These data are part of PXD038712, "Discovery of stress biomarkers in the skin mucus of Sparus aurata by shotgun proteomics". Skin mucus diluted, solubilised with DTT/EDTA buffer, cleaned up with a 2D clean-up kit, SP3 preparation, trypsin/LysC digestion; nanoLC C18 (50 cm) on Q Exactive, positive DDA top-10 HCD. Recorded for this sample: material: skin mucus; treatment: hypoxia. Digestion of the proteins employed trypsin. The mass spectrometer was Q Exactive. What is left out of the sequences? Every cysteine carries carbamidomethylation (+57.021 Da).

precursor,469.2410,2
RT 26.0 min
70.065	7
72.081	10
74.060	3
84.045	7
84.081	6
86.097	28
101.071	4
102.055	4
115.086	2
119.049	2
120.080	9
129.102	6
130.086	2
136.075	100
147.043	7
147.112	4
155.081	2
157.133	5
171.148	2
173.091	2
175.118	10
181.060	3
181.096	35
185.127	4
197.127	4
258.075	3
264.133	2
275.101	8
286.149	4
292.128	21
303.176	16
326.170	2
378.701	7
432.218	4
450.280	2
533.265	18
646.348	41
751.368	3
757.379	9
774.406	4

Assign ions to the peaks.
175.12 = y1 +R, 303.18 = y2 +Q, 432.22 = y3 +E, 533.27 = y4 +T, 646.35 = y5 +L, 774.41 = y6 +Q, 292.13 = b2 +YQ, 286.15 = y2-NH3, 757.38 = y6-NH3, 378.70 = y6-H2O^2, 275.10 = b2-NH3, 264.13 = a2, 74.06 = T immonium, 84.05 = E-H2O immonium, 86.10 = L/I immonium, 101.07 = Q immonium, 102.06 = E immonium, 136.08 = Y immonium

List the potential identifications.
YQLTEQR
Conf.: 0.99
Alternatives: -